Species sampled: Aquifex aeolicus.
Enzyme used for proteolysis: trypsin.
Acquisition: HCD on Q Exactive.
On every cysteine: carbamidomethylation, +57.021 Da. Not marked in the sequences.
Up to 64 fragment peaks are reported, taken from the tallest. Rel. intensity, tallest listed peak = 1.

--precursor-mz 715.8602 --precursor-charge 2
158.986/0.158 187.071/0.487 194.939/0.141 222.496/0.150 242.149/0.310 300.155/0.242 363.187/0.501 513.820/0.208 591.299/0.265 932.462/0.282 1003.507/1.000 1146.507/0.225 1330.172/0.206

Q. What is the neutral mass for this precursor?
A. From (m/z − 1.00728) × 2 we get 1429.706 Da.

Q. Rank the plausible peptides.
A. GELQAQNVEVSEK
Match probability: 0.99

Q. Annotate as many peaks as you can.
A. 1003.507 is y9; 363.187 is y3; 187.071 is b2; 242.149 is int. LQ; 932.462 is y8; 591.299 is y5; 300.155 is b3

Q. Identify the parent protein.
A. UDP-N-acetylmuramoyl-tripeptide--D-alanyl-D-alanine ligase (murF, O67002), residues 240 to 252.

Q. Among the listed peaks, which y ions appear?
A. y3, y5, y8 and y9.